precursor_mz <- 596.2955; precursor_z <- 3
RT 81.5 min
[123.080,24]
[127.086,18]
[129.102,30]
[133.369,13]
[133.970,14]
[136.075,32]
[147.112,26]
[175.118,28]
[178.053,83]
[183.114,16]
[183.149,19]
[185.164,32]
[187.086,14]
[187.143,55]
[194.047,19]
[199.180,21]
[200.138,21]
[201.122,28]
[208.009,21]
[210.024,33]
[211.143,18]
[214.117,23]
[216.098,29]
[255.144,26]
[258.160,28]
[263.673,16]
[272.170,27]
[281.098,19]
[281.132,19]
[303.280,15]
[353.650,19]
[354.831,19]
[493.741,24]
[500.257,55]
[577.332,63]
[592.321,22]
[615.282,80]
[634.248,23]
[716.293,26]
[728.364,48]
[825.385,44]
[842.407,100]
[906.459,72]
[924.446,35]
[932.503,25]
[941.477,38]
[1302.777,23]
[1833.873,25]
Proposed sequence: FDDNAAVIVNLDNNPR (prob. 0.99)
Modifications: none
Error: +0.1 ppm
Intensity explained: 35%
Bonds covered: 8 of 15
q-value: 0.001
Order not fixed by the main ion series: F1-A6, V7-I8
Annotation:
175.118,y1
255.144,y2-NH3
272.170,y2
500.257,y4
615.282,y5
634.248,b6
716.293,b7-NH3
728.364,y6
825.385,y7-NH3
842.407,y7
924.446,y8-NH3
941.477,y8

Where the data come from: Experimental condition: organism: bacterioplankton community (unclassified bacteria); material: seawater, 0.2-3 µm filter fraction (free-living bacteria); setting: coastal North Sea, 1 m depth, spring phytoplankton bloom; time: sampling day 7; time of day: 9 pm (late); fraction: gel slice 20. Protease: trypsin. MS2 spectra: HCD, acquired on Q Exactive.